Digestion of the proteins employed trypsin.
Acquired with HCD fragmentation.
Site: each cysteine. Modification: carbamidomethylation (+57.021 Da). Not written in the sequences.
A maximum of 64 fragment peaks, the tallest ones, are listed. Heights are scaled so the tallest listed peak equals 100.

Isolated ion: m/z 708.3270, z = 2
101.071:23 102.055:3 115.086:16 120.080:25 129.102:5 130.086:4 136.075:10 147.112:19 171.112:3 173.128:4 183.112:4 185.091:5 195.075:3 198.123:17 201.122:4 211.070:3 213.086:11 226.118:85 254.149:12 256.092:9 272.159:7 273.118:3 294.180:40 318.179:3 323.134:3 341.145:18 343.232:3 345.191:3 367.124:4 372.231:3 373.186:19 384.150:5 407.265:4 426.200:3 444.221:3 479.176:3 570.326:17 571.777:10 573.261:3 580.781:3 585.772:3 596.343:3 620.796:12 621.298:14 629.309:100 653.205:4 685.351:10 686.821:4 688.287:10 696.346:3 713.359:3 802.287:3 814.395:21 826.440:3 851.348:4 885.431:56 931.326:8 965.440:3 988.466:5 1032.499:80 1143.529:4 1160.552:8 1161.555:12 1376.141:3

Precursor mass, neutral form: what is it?
Take the m/z, subtract 1.00728, multiply what remains by 2, and you get 1414.639 Da.

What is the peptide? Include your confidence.
[Carbamyl]-DPQFAEDYIFK, probability 99%

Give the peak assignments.
101.07,imm Q
102.06,imm E
120.08,imm F
129.10,y_1-H2O
130.09,y_1-NH3
136.08,imm Y
147.11,y_1
198.12,int(PQ-CO)
226.12,int(PQ)
256.09,b_2
294.18,y_2
367.12,b_3-NH3
373.19,int(PQF)
384.15,b_3
407.27,y_3
444.22,int(PQFA)
479.18,int(AEDY)
570.33,y_4
571.78,y_9-H2O²⁺
573.26,int(PQFAE)
580.78,y_9²⁺
620.80,y_10-NH3²⁺
621.30,y_10-NH3²⁺ iso1
629.31,y_10²⁺
685.35,y_5
688.29,int(PQFAED)
814.40,y_6
885.43,y_7
1032.50,y_8
1143.53,y_9-NH3
1160.55,y_9
1161.56,y_9 iso1

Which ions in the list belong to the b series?
b2 and b3.

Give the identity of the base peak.
The peak at m/z 629.309 is the ion y_10²⁺, which here means the last 10 residues (PQFAEDYIFK), charge 2+.

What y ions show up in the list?
y1, y2, y3, y4, y5, y6, y7, y8, y9 and y10.